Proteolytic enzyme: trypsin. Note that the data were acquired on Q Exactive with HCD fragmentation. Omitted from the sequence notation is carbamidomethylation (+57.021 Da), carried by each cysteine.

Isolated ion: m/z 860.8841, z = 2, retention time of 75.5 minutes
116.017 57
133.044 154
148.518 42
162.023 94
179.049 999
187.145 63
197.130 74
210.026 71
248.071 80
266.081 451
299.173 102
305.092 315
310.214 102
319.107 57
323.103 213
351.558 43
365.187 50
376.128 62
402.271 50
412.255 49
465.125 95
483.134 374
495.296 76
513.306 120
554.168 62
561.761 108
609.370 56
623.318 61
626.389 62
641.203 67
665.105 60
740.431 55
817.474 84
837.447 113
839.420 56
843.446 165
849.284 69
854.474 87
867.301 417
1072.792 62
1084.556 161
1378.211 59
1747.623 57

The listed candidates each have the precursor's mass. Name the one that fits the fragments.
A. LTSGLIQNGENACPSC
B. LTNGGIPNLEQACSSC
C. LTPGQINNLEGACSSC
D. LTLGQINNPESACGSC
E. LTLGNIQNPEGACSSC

Which one? D, LTLGQINNPESACGSC.

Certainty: very high
Interpreted peaks:
133.044  immonium C(cam)
179.049  y1
187.145  a2
197.130  b2-18
248.071  y2-18
266.081  y2
299.173  int. LGQ
305.092  y3-18
310.214  b3-18
319.107  int. SAC
323.103  y3
376.128  int. SACG
412.255  int. LGQI
465.125  y4-18
483.134  y4
495.296  b5-18
513.306  b5
554.168  y5
626.389  b6
641.203  y6
740.431  b7
837.447  b8-17
849.284  y8-18
854.474  b8
867.301  y8